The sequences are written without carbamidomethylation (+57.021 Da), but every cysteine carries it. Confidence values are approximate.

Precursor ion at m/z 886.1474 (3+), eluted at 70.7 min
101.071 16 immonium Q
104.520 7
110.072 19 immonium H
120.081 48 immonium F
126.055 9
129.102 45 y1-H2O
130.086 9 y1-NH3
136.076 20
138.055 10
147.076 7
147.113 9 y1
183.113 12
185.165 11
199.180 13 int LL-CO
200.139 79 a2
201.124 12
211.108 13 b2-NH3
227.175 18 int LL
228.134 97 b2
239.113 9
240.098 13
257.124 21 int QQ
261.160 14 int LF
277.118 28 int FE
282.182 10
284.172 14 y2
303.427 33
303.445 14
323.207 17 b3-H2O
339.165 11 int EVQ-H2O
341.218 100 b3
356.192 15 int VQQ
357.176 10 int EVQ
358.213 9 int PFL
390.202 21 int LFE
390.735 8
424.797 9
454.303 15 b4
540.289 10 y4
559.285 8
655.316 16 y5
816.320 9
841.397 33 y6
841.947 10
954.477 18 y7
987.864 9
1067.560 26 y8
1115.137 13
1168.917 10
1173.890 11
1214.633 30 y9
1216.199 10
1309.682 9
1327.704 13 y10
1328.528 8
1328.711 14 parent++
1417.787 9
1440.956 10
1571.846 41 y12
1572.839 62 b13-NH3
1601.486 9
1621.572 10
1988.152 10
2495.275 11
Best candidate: NLLLFEVQQPFLFLLWDQQHK - 99%
Modifications: none
Formula: C129H190N30O31
Monoisotopic mass: 2655.4213 Da
Explained intensity: 73%
Bonds covered: 13 of 20
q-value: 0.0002
Order not fixed by the main ion series: N1-L2, F5-Q9, P10-F11

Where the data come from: Enzyme: trypsin. Instrument used: Q Exactive HF-X.